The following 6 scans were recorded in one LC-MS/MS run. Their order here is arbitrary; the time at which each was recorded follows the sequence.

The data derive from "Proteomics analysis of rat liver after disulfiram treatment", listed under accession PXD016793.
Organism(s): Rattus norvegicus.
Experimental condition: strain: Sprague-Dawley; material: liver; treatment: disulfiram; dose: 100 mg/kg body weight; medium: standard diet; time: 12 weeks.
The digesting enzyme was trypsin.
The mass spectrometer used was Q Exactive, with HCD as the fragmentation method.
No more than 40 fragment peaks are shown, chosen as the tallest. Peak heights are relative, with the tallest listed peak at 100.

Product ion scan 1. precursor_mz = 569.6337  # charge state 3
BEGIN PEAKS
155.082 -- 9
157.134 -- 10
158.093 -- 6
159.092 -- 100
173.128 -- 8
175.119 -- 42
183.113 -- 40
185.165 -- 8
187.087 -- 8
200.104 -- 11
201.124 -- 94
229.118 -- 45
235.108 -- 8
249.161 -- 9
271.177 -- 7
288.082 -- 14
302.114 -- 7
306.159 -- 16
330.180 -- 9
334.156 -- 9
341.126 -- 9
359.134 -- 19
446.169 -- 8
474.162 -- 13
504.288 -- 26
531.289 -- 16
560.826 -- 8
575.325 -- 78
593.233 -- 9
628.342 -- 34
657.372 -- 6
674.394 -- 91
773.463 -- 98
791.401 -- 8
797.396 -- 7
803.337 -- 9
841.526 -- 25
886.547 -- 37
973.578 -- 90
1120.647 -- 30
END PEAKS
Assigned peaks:
y1 +R 175.12
y4 +SNK 504.29
y5 +A 575.33
y6 +V 674.39
y7 +V 773.46
y8 +I 886.55
y9 +S 973.58
y10 +F 1120.65
y10^2+ 560.83
y14^2+ 797.40
b2 +LN[Deamidated] 229.12
y1-NH3 158.09
y6-NH3 657.37
b7-H2O 803.34
a2 201.12
internal FS 235.11
internal N[Deamidated]GD 288.08
internal DW 302.11
internal WF-CO 306.16
internal SNK 330.18
internal WF 334.16
internal GDW 359.13
internal N[Deamidated]GDW 474.16
immonium W 159.09
Peptide matches:
1. LN[Deamidated]GDWFSIVVASNKR [98%]
Eluted at 124.4 min

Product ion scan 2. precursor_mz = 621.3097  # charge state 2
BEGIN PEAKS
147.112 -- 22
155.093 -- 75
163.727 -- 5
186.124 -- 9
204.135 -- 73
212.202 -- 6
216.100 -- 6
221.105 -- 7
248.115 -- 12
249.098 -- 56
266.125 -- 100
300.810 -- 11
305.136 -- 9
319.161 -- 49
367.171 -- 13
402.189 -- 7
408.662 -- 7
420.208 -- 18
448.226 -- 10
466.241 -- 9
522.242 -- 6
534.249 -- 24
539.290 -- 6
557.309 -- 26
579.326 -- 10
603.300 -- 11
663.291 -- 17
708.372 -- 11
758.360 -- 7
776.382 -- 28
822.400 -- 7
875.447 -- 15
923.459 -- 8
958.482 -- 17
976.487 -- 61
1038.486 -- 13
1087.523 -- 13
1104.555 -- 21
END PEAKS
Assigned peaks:
y1 +K 147.11
y2 +G 204.14
y3 +N[Deamidated] 319.16
y4 +T 420.21
y5 +N 534.25
y6 +E 663.29
y7 +L 776.38
y8 +V 875.45
y9 +T 976.49
y10 +Q 1104.56
b2 +HQ 266.13
b3 +T 367.17
b4 +V 466.24
b5 +L 579.33
b6 +E 708.37
b7 +N 822.40
b8 +T 923.46
b9 +N[Deamidated] 1038.49
y2-H2O 186.12
y7-H2O 758.36
y9-H2O 958.48
y10-NH3 1087.52
b2-H2O 248.12
b2-NH3 249.10
b4-H2O 448.23
internal NT 216.10
Peptide matches:
1. HQTVLENTN[Deamidated]GK [99%]
Eluted at 29.0 min

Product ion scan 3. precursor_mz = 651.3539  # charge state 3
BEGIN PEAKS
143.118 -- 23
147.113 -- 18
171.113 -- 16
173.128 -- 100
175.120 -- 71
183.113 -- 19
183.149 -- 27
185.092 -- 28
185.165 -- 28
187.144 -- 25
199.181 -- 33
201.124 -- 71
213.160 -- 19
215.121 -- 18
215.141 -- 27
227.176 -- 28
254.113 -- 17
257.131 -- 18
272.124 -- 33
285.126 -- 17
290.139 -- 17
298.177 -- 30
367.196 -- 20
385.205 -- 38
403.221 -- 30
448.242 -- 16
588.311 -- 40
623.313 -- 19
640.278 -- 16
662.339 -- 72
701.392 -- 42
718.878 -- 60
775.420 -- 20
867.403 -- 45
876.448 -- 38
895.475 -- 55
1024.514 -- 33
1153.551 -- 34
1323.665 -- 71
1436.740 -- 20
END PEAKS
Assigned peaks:
y1 +R 175.12
y5 588.31
y6 +L 701.39
y7 +H[Carbamidomethyl] 895.48
y7^2+ 448.24
y8 +E 1024.51
y9 +E 1153.55
y11 +GL 1323.67
y11^2+ 662.34
y12 +I 1436.74
y12^2+ 718.88
b2 +IS 201.12
b4 +TT 403.22
b14^2+ 775.42
b2-H2O 183.11
b4-H2O 385.21
a2 173.13
internal IG-CO 143.12
internal IG 171.11
internal TL-CO 187.14
internal LI-CO 199.18
internal TL 215.14
internal LI 227.18
Peptide matches:
1. ISTTLIGLEEH[Carbamidomethyl]LNALDR [90%]
Eluted at 122.9 min

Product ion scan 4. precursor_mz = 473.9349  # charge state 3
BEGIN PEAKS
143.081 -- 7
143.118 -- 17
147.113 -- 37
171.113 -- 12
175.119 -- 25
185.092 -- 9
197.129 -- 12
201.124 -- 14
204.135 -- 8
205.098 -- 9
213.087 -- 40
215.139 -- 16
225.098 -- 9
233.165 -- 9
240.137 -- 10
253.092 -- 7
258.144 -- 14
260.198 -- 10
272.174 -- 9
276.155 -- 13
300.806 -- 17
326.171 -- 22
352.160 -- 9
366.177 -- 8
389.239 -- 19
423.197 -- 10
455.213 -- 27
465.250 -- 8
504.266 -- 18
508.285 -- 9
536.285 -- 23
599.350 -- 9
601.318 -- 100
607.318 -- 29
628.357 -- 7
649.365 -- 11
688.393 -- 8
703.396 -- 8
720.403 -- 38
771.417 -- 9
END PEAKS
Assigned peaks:
y1 +K 147.11
y2 +E 276.16
y3 +L 389.24
y4 +D 504.27
y5 +P 601.32
y7 +AV 771.42
b3 +LN[Deamidated]H 366.18
b4 +V 465.25
b5 +A 536.29
b6 +I 649.37
b7 +A 720.40
y2-H2O 258.14
a2 201.12
a5 508.29
internal VA-CO 143.12
internal VA 171.11
internal PD-CO 185.09
internal VP 197.13
internal PD 213.09
internal N[Deamidated]H-CO 225.10
internal N[Deamidated]H 253.09
internal PDL 326.17
internal N[Deamidated]HV 352.16
internal N[Deamidated]HVA 423.20
internal PDLE 455.21
Peptide matches:
1. LN[Deamidated]HVAIAVPDLEK [95%]
Eluted at 99.4 min

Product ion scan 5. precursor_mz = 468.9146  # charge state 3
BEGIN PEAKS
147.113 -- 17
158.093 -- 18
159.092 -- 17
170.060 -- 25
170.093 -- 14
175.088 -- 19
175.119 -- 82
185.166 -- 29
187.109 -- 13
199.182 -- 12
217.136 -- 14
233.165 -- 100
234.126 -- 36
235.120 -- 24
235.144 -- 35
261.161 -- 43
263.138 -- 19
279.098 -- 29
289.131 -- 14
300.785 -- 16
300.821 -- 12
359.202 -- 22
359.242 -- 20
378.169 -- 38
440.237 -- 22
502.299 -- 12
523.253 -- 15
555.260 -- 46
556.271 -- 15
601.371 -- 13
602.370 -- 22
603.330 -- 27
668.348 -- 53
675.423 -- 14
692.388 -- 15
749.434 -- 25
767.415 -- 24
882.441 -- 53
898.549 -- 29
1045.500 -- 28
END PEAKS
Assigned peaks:
y1 +R 175.12
y3 +QH 440.24
y4 +D 555.26
y5 +L 668.35
y6 +V 767.42
y7 +D 882.44
y8 +Y 1045.50
y8^2+ 523.25
b2 +FL 261.16
y1-NH3 158.09
a2 233.17
internal VY-CO 235.14
internal VY 263.14
internal YD 279.10
internal VYD 378.17
Peptide matches:
1. FLVYDVLDQHR [99%]
Eluted at 108.7 min

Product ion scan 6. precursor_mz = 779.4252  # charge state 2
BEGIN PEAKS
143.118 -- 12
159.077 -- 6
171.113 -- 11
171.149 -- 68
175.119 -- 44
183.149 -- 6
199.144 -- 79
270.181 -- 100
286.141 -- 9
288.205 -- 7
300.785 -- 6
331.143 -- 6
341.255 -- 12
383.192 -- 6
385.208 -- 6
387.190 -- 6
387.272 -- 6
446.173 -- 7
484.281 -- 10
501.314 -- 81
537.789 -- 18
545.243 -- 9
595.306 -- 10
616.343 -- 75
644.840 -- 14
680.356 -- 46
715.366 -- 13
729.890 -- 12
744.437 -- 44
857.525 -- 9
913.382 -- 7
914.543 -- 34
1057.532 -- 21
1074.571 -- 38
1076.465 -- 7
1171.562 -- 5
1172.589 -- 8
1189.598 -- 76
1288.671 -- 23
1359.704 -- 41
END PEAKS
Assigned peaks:
y1 +R 175.12
y2 +I 288.21
y3 +V 387.27
y4 +N 501.31
y5 +N[Deamidated] 616.34
y6 +K 744.44
y7 +I 857.53
y8 +G 914.54
y9 +C[Carbamidomethyl] 1074.57
y9^2+ 537.79
y10 +D 1189.60
y10^2+ 595.31
y11 +V 1288.67
y11^2+ 644.84
y12 +A 1359.70
y12^2+ 680.36
y13^2+ +V 729.89
b2 +VV 199.14
b3 +A 270.18
b5 +VD 484.28
b10 1057.53
y10-NH3 1172.59
a2 171.15
internal VA-CO 143.12
internal VA 171.11
internal AVD 286.14
internal C[Carbamidomethyl]GI 331.14
internal VAVD 385.21
internal AVDC[Carbamidomethyl] 446.17
Peptide matches:
1. VVAVDC[Carbamidomethyl]GIKN[Deamidated]NVIR [95%]
Eluted at 73.0 min